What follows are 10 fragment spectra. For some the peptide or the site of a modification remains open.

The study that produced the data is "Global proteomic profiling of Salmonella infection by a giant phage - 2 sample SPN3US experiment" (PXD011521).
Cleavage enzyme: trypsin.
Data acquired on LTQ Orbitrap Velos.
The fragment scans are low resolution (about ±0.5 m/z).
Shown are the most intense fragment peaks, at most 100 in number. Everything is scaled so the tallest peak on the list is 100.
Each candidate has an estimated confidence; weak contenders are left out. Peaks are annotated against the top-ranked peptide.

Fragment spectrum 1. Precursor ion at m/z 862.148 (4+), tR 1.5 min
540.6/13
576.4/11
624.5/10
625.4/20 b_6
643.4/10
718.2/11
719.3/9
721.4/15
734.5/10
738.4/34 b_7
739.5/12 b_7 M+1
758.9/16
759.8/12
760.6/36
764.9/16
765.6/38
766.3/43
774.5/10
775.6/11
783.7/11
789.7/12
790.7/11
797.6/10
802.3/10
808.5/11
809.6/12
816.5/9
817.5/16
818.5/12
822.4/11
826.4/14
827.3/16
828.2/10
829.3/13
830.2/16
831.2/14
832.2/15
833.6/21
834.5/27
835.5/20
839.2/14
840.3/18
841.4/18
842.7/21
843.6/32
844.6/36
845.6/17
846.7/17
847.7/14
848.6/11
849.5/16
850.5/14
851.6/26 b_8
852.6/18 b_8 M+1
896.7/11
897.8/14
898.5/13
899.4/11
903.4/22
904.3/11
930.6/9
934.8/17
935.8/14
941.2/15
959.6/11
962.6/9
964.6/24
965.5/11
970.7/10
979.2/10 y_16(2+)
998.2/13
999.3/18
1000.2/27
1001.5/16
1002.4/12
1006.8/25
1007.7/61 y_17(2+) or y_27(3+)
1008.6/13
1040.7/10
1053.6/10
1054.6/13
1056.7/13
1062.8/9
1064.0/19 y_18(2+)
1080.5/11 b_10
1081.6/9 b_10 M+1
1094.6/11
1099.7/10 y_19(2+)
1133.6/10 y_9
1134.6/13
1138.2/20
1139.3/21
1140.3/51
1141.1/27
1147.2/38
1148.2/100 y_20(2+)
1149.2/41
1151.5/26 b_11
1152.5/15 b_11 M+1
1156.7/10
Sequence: NPDVQALLNDAPALGDYLDDDSREHFSGLC(cam)K
Est. probability: 99%
Alternative assignments: n/a
Chemical formula: C147H225N41O53S
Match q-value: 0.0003
Observed mass: 3444.563 Da
Residues the ladder does not order: N1-A6, N9-D10, L14-G15, D16-S22, R23-K31

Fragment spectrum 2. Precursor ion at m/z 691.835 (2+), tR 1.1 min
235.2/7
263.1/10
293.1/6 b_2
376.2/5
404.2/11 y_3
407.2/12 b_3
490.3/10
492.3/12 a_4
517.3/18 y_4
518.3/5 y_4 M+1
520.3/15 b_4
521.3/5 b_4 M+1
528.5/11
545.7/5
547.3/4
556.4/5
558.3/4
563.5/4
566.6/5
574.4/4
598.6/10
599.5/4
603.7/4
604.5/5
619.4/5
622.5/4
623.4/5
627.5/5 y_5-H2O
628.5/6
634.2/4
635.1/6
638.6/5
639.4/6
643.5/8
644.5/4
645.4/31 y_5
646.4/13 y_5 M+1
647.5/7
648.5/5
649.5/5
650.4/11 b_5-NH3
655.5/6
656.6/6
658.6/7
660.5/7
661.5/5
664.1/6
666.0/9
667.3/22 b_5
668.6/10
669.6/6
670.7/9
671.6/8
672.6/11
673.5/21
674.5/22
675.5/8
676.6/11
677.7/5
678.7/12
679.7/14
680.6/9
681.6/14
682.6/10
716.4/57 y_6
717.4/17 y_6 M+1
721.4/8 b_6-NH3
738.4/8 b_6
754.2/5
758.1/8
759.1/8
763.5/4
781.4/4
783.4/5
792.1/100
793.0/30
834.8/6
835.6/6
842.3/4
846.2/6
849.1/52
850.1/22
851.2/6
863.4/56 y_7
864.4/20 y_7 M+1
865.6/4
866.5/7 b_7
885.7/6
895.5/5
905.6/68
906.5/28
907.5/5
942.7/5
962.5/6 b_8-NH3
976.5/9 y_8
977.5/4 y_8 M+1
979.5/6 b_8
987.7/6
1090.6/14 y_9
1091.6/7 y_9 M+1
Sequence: YENLFAQLNDR
Est. probability: 99%
Alternative assignments: n/a
Chemical formula: C61H91N17O20
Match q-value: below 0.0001
Observed mass: 1381.655 Da
Residues the ladder does not order: Y1-E2, N9-R11

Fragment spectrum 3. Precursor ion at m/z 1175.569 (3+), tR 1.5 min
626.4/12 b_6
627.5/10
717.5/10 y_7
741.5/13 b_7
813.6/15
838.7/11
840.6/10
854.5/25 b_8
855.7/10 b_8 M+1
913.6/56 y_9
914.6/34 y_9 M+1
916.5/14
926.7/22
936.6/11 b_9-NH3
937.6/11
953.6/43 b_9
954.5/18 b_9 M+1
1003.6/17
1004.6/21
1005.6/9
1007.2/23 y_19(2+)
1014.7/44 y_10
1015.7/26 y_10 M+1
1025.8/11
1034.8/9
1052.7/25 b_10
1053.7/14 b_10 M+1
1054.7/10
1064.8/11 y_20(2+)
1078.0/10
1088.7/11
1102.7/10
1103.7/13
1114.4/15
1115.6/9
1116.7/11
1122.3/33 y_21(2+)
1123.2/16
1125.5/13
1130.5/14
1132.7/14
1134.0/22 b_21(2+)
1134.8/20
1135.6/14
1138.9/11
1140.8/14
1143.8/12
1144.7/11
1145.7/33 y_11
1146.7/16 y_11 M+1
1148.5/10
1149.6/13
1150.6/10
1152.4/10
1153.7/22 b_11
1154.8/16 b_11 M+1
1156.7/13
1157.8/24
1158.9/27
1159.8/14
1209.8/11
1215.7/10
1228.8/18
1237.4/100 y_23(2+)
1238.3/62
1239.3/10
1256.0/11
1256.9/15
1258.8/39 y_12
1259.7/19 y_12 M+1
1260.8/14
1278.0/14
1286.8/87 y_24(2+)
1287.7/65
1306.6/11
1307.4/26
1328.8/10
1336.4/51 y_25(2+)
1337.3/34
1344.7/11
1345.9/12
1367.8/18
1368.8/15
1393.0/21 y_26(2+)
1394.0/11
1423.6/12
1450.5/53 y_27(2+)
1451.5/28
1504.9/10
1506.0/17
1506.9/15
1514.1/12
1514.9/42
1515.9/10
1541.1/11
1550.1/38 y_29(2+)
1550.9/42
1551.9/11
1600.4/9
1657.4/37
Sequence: LVDVAQDLVVTEDDC(cam)GTHEGILMTPVIEGGDVK
Est. probability: 99%
Alternative assignments: n/a
Chemical formula: C150H246N38O55S2
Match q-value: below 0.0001
Observed mass: 3523.685 Da
Residues the ladder does not order: L1-V4, A5-Q6, C15-I21, P25-V26, I27-K33

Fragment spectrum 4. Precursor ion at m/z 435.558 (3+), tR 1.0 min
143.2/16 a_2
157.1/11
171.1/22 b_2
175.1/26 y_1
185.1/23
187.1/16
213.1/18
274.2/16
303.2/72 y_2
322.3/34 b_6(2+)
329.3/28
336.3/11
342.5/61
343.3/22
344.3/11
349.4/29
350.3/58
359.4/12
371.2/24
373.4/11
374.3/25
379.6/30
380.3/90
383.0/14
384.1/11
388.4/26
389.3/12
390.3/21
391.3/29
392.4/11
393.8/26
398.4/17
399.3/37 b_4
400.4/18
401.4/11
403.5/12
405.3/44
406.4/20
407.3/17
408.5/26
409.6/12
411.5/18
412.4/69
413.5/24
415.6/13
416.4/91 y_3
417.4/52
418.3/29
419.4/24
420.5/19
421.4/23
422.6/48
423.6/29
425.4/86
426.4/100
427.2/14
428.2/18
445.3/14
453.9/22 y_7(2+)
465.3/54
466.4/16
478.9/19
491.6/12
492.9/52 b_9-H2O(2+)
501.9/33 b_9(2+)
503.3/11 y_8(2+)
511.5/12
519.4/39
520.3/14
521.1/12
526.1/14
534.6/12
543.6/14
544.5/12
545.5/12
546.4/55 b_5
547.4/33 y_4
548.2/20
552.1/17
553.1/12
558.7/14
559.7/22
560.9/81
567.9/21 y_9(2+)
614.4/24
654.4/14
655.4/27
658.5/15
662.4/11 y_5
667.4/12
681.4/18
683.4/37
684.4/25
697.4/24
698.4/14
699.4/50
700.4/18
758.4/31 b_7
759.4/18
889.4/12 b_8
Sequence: VAEVFPDMIQR
Est. probability: 99%
Alternative assignments: n/a
Chemical formula: C58H93N15O17S
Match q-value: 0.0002
Observed mass: 1303.652 Da
Residues the ladder does not order: V1-A2

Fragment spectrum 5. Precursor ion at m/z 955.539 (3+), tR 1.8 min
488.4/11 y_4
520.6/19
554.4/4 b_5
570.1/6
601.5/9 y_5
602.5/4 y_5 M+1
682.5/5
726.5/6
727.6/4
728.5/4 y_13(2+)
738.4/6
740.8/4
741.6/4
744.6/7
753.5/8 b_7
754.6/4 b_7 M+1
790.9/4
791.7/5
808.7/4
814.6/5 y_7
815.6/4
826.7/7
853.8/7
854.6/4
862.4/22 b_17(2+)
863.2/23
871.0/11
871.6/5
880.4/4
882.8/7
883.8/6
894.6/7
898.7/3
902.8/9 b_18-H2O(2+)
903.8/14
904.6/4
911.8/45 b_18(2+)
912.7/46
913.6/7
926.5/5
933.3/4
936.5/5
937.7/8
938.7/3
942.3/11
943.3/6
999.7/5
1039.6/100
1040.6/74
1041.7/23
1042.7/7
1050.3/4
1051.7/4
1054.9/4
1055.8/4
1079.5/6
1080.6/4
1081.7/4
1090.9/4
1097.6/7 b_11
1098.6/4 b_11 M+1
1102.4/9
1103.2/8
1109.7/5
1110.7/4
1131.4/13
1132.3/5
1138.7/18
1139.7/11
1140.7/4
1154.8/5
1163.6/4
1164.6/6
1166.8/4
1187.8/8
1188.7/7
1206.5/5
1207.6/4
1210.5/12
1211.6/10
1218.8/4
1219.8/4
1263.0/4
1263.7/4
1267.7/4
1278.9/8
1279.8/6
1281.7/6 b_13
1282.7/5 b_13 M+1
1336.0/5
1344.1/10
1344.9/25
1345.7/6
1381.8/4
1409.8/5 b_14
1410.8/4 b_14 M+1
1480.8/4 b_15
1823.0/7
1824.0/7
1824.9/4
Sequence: AQILQQAGTSVLAQANQVTQNVLSLLR
Est. probability: 75%
Alternative assignments: AQILQQAGTSVLAQANQTVQNVLSLLR (15%)
Observed mass: 2863.595 Da

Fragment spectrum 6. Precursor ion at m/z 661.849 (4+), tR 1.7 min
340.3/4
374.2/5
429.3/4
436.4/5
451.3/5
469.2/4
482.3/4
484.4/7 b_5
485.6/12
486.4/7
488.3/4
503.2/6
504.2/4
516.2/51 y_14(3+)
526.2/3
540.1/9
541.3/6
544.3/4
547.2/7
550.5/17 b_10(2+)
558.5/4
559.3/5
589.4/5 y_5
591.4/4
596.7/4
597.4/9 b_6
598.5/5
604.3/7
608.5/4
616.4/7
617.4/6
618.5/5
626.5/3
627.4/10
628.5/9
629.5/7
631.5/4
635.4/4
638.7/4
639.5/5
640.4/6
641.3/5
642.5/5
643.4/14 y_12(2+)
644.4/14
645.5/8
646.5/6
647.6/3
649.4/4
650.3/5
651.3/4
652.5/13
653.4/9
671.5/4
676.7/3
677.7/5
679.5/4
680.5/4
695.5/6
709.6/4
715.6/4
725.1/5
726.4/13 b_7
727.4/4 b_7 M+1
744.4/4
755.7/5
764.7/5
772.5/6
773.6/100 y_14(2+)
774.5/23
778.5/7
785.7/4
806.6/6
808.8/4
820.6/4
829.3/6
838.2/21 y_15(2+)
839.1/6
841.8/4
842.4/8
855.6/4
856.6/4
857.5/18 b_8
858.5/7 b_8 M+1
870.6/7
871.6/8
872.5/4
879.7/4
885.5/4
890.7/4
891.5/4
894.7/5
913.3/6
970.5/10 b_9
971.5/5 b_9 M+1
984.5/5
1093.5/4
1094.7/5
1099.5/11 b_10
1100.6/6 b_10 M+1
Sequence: LAAEVLEMIEPYIKPGVTTGELDR
Est. probability: 90%
Alternative assignments: n/a
Chemical formula: C118H194N28O38S
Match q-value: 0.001
Observed mass: 2643.367 Da
Residues the ladder does not order: L1-V5, P11-Y12, I13-T19, G20-R24

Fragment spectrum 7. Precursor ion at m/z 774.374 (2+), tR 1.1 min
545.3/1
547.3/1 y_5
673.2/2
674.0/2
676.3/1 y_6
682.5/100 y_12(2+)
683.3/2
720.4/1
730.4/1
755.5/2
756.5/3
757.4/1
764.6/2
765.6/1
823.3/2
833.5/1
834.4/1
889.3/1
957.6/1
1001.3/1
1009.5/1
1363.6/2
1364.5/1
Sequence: AIPEQDAFEAMVAR
Est. probability: 90%
Alternative assignments: n/a
Chemical formula: C67H106N18O22S
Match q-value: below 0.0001
Observed mass: 1546.733 Da
Residues the ladder does not order: A1-I2, P3-F8, A10-R14

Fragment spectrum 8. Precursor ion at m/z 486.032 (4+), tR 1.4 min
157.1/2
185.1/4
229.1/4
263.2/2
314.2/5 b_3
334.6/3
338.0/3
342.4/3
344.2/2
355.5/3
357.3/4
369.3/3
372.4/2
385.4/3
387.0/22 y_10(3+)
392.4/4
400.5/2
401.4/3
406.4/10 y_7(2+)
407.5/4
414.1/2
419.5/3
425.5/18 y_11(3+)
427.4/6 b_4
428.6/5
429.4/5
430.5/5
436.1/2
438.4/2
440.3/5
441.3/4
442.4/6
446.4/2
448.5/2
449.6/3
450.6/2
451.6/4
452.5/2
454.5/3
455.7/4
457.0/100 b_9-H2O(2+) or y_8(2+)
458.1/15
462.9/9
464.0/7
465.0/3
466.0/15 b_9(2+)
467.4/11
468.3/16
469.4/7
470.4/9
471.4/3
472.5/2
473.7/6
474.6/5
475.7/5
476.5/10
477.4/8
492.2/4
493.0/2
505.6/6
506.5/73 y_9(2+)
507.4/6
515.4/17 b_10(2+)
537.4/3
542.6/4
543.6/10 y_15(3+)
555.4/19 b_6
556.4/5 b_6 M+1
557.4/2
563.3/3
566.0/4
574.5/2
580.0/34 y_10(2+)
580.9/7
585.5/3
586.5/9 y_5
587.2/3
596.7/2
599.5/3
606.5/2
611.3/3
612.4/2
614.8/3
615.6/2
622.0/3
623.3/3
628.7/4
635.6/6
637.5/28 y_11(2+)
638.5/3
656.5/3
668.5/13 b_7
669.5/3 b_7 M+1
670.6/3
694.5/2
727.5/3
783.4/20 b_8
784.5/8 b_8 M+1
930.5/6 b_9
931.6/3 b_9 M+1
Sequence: ALELGAIDFVTKPQLGIR
Est. probability: 99%
Alternative assignments: n/a
Chemical formula: C89H149N23O25
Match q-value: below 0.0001
Observed mass: 1940.099 Da
Residues the ladder does not order: A1-E3, G5-A6, K12-P13, Q14-R18

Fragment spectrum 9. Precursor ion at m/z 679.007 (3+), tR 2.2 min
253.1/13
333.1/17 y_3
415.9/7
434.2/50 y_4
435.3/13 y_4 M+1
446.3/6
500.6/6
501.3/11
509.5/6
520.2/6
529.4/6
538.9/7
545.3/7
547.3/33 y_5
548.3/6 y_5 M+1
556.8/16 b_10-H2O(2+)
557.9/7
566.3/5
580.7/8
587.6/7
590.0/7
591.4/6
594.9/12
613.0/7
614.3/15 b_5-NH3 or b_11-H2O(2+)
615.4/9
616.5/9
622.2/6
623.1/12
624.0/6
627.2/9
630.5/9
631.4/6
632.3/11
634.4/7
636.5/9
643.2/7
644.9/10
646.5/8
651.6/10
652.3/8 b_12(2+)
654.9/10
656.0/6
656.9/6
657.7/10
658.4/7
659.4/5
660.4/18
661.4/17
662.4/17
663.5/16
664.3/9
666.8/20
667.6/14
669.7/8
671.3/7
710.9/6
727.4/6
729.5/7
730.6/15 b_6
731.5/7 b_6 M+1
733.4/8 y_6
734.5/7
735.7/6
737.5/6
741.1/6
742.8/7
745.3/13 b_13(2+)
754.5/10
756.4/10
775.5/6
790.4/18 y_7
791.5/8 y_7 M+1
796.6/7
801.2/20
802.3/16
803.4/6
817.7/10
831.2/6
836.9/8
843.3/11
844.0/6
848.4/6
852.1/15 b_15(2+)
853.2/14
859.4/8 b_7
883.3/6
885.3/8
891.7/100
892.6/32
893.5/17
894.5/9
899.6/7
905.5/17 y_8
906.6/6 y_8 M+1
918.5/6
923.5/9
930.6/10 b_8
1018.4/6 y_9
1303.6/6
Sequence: ELQLM(ox)VEASLDGWLTTGR
Est. probability: 99%
Alternative assignments: n/a
Chemical formula: C88H143N23O30S
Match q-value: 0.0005
Observed mass: 2033.999 Da
Residues the ladder does not order: E1-V6, T16-R18

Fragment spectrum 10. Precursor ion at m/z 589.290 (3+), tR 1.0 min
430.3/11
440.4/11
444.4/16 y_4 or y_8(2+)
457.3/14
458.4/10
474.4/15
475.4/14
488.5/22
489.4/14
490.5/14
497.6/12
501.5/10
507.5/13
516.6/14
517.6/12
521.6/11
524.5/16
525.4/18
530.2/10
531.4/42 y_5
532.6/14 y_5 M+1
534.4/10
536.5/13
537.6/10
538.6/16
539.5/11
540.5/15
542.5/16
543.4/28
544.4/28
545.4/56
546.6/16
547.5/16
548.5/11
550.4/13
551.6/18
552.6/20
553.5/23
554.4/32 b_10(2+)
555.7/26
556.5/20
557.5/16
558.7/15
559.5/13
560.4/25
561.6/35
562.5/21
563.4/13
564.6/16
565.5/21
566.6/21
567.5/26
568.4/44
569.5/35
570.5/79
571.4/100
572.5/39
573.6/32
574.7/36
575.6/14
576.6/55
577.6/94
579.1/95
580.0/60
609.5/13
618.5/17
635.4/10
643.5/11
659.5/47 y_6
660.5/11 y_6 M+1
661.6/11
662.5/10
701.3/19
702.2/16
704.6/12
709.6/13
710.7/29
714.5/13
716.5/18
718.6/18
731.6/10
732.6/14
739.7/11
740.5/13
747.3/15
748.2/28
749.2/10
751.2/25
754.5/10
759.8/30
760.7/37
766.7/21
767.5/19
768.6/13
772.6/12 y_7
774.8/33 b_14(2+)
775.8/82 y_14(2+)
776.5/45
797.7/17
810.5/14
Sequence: NTSDKDMSDLQSLIAK
Est. probability: 99%
Alternative assignments: n/a
Chemical formula: C72H124N20O29S
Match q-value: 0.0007
Observed mass: 1764.848 Da
Residues the ladder does not order: N1-T2, S3-D9, S12-I14, A15-K16